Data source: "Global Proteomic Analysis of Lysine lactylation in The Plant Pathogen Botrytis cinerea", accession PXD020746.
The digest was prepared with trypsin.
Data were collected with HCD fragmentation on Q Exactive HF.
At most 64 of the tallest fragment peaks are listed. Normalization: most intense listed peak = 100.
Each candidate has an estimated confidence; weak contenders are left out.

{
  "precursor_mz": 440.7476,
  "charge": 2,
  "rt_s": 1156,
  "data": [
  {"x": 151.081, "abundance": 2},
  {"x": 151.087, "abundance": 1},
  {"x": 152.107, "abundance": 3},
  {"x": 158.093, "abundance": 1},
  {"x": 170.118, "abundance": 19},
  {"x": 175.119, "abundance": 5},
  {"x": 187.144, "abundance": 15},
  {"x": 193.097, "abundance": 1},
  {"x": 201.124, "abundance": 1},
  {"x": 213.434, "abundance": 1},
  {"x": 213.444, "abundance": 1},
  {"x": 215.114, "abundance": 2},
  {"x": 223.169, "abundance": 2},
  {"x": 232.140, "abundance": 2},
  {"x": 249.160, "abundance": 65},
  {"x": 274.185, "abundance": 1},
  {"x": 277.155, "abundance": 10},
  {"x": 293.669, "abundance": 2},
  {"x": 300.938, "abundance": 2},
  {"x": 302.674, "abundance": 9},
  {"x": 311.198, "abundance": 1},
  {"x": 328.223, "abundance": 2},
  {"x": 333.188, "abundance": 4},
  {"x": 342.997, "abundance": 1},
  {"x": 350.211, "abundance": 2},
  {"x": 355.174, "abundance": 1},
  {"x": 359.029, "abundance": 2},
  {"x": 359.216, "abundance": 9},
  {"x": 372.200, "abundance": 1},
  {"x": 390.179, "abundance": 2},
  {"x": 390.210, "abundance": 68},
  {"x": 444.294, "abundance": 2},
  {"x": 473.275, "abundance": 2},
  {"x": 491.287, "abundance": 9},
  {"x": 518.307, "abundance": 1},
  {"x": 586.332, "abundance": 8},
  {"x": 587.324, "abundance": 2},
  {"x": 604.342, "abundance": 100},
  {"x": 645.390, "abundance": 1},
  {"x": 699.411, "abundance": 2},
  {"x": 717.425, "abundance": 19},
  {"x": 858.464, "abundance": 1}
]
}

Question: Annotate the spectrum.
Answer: y1-NH3+ 158.09, y1+ 175.12, y2-NH3+ 215.11, y2+ 232.14, a2+ 249.16, b2+ 277.16, y5-H2O++ 293.67, y5++ 302.67, int LK(hib) 328.22, y3+ 333.19, y6-H2O++ 350.21, y6++ 359.22, y4-H2O+ 372.20, y4+ 390.21, b3-H2O+ 473.28, b3+ 491.29, y5-H2O+ 586.33, y5+ 604.34, y6-H2O+ 699.41, y6+ 717.43

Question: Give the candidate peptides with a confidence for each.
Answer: YLK(hib)GTGR
Probability: 90%

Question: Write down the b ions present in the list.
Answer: b2 and b3.

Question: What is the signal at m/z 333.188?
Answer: You are looking at y3+ at m/z 333.188, which corresponds to the last 3 residues (TGR), charge 1+.

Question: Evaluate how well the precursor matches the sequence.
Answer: Since the calculated m/z is 440.7480, the error works out to -0.9 ppm.